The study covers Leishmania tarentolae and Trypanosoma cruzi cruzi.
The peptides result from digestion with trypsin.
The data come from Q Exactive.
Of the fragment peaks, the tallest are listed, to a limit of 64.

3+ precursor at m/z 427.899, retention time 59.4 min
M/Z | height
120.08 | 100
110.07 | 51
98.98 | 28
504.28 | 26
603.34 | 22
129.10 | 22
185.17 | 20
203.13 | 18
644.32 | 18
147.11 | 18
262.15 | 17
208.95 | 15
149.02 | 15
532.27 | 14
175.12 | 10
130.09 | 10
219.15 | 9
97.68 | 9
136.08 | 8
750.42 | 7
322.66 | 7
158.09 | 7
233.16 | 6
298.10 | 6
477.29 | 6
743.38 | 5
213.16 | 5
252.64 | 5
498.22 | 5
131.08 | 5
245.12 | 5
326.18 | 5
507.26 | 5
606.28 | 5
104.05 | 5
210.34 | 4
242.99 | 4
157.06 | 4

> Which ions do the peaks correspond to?
imm H = 110.07; imm F = 120.08; y(1)-NH3 = 158.09; y(1) = 175.12; internal VL-CO = 185.17; internal VL = 213.16; y(2)-NH3 = 245.12; y(4)²⁺ = 252.64; y(2) = 262.15; y(4) = 504.28; b(4) = 532.27; y(5) = 603.34; y(6) = 750.42

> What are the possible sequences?
RHTHFVLESR, very strong